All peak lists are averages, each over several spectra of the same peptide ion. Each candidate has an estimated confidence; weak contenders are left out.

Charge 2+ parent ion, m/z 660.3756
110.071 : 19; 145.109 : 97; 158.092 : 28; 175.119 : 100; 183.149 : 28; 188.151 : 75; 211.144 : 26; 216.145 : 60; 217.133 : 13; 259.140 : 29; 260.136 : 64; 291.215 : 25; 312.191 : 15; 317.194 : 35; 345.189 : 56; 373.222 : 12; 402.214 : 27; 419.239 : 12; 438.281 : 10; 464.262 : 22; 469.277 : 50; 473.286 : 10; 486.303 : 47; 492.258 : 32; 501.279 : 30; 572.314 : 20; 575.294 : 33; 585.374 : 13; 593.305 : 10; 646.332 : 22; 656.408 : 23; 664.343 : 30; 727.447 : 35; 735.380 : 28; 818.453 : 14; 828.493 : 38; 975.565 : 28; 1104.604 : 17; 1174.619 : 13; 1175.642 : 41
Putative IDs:
1. [iTRAQ4plex]-AEFTAAVPLTR - confident, 99%
Modified residues: an iTRAQ 4-plex tag on the N-terminus
Theoretical neutral mass: 1318.7367 Da
Share of listed intensity explained: 76%
Cleavages seen: 8 of 10
Source protein: Phosphoglucan, water dikinase, chloroplastic (GWD3, Q6ZY51)
Residues: 355-365
Taxon: Arabidopsis thaliana
Residues whose order the peaks leave open: P8-T10
Peak assignments: 145.11 [intact tag]; 158.09 [y1-NH3]; 175.12 [y1]; 183.15 [int. PL-CO]; 188.15 [a1]; 211.14 [int. PL]; 216.15 [b1]; 259.14 [y2-NH3]; 312.19 [int. PLT]; 317.19 [a2]; 345.19 [b2]; 464.26 [a3]; 469.28 [y4-NH3]; 486.30 [y4]; 492.26 [b3]; 575.29 [b4-H2O]; 585.37 [y5]; 593.31 [b4]; 646.33 [b5-H2O]; 656.41 [y6]; 664.34 [b5]; 727.45 [y7]; 735.38 [b6]; 828.49 [y8]; 975.57 [y9]; 1104.60 [y10]

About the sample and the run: Sample from Arabidopsis thaliana. Fragmentation method: HCD.